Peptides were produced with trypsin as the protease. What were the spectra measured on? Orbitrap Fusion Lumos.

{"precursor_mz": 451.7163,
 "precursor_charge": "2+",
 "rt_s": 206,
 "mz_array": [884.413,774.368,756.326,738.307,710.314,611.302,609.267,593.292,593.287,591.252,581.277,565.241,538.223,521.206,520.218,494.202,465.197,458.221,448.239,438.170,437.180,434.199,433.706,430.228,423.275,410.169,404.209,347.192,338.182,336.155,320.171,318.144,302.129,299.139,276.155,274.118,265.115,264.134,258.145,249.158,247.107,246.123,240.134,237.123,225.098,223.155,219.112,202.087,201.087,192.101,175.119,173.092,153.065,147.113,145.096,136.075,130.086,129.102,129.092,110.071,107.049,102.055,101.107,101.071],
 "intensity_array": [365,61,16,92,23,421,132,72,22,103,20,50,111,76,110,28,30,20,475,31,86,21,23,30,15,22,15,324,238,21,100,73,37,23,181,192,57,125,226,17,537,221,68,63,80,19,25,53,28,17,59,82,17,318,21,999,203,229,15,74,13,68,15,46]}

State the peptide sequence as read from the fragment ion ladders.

From precursor m/z 451.7163 and charge 2+, the neutral mass comes to 901.418 Da.

y series | from C-terminus | start H2O + H+ (19.018):
y1 147.113: +128.095 = K
y2 276.155: +129.042 = E
y3 347.192: +71.037 = A
y4 448.239: +101.047 = T
y5 611.302: +163.063 = Y
y6 774.368: +163.066 = Y
Interval from the last y ion to the full peptide (MH+): 128.06 = Q

The peptide matched here is QYYTAEK; its mass is calculated as 901.418 Da.

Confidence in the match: almost certain
Peak annotations:
101.071  a1
101.107  imm. K
102.055  imm. E
129.102  y1-H2O
130.086  y1-NH3
136.075  imm. Y
145.096  internal TA-CO
147.113  y1
173.092  internal TA
201.087  internal AE
258.145  y2-H2O
264.134  a2
274.118  b2-H2O
276.155  y2
318.144  internal YTA-H2O
336.155  internal YTA
347.192  y3
430.228  y4-H2O
437.180  b3-H2O
438.170  b3-NH3
448.239  y4
465.197  internal YTAE
538.223  b4-H2O
593.292  y5-H2O
609.267  b5-H2O
611.302  y5
738.307  b6-H2O
774.368  y6